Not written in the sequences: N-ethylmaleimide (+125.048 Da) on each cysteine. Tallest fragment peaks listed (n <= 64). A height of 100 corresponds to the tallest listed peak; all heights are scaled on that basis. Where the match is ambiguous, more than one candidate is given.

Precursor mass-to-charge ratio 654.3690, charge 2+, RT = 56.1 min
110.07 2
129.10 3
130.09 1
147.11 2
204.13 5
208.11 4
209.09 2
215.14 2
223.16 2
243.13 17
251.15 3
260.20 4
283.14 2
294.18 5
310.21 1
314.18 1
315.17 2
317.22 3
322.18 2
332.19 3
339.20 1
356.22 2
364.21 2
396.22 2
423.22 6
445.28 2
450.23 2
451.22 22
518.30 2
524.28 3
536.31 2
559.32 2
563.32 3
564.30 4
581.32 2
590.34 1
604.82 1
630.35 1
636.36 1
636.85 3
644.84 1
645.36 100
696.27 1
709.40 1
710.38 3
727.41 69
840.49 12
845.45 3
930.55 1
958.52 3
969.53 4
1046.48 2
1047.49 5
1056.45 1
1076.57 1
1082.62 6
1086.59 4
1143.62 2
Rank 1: QPLEIPANLQGK
How sure: very strong
Modified residues: none
Elemental formula: C58H98N16O18
Calculated monoisotopic mass: 1306.7245 Da
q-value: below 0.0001
Matched peaks: p-H2O^2 645.36, y7 727.41, b4-NH3 451.22, LE internal 243.13, y8 840.49, y10 1082.62, y2 204.13, y9 969.53, b2-H2O 208.11, b10-H2O 1086.59, b5-NH3 564.30, PANLQ internal 524.28, b8-H2O 845.45, b5-H2O 563.32, y1-H2O 129.10, y3 332.19, y7-NH3 710.38, y1 147.11, b3-NH3 322.18, b4-H2O 450.23, y7^2 364.21, b2-NH3 209.09, b5 581.32, LEI internal 356.22, LE-CO internal 215.14, y4 445.28, PAN internal 283.14, y5 559.32, y3-NH3 315.17, IPAN internal 396.22, b11-H2O 1143.62, y6 630.35, y3-H2O 314.18, b3 339.20, y1-NH3 130.09, y11^2 590.34

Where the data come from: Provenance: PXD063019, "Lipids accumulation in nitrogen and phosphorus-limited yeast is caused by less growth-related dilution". Species listed for the study: Yarrowia lipolytica and Rhodotorula toruloides. Sample details: strain: IFO0880; material: cells; method: label-free data-dependent acquisition, Orbitrap Fusion Lumos. Cleavage enzyme: trypsin. The fragments were produced by HCD.